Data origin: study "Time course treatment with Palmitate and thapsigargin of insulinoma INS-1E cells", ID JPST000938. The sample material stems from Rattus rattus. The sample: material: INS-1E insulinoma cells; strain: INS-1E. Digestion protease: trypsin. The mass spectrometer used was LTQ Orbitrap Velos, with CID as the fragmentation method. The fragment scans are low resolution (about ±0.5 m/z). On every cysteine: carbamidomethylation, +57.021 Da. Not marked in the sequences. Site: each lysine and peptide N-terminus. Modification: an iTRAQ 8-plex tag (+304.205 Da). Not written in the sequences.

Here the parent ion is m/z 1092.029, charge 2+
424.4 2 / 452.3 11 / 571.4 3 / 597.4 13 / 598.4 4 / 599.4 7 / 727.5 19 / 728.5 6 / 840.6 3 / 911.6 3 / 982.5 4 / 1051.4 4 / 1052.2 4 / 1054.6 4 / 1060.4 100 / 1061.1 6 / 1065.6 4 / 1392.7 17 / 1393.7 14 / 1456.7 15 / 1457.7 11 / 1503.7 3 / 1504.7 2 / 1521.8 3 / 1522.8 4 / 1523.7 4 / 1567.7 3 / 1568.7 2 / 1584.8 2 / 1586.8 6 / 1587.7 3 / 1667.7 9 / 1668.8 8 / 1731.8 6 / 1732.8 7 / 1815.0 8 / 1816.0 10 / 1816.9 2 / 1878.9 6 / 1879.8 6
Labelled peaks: 727.5 b3, 1456.7 y12, 597.4 y4, 1457.7 y12 iso1, 452.3 b1, 599.4 b2, 1732.8 y14 iso1, 1731.8 y14, 1586.8 b11, 728.5 b3 iso1, 1054.6 b6, 598.4 y4 iso1, 982.5 y8, 1567.7 y13-NH3, 571.4 a2, 1587.7 b11 iso1, 840.6 y6, 911.6 y7, 1584.8 y13, 424.4 a1
Ranking: {"FFQPTEM[Oxidation]AAQDFFQR": 0.98}
Modifications: oxidation on M7 | Monoisotopic mass: 2182.0460 Da | Share of listed intensity explained: 38% | Backbone bonds with an ion: 8 of 14 | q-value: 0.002 | Measured neutral mass: 2182.043 Da